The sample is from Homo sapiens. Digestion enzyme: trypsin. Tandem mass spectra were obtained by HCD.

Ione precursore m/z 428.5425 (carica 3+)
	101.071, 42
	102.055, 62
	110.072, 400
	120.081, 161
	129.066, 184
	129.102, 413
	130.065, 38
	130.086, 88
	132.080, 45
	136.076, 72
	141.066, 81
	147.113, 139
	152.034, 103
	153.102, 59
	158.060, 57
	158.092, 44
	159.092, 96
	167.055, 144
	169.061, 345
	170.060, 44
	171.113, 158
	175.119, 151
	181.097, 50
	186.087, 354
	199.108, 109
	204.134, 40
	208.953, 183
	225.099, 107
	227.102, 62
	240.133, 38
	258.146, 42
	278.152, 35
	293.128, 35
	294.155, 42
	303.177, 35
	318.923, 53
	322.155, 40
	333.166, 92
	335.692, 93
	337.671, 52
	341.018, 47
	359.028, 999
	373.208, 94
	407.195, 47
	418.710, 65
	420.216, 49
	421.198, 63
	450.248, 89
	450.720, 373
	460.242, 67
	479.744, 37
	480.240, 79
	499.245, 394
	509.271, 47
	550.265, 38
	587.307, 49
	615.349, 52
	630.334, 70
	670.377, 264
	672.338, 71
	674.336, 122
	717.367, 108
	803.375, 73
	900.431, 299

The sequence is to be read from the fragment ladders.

The precursor, m/z 428.5425 with charge state 3+, has neutral mass 1282.606 Da.

y series, C-terminal end first, starting from the mass of water plus a proton (19.018):
y1 175.119: +156.101 = R
y2 303.177: +128.058 = Q
y3 450.248: +147.071 = F
y4 587.307: +137.059 = H
y5 674.336: +87.029 = S
y6 803.375: +129.039 = E
y7 900.431: +97.056 = P
Subtracting the last y ion from MH+: 383.18 = an unread stretch

From these steps alone: [383.18]PESHFQR.

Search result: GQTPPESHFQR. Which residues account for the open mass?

Gap 383.18 -> GQTP (383.180)
The peptide's calculated mass is 1282.605 Da.

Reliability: very high
Peak annotations: 101.071 imm. Q | 102.055 imm. E | 110.072 imm. H | 120.081 imm. F | 158.092 a2 | 169.061 b2-NH3 | 175.119 y1 | 186.087 b2 | 294.155 y4 2+ | 303.177 y2 | 333.166 y8 3+ | 337.671 y5 2+ | 450.248 y3 | 450.720 y7 2+ | 499.245 y8 2+ | 587.307 y4 | 674.336 y5 | 803.375 y6 | 900.431 y7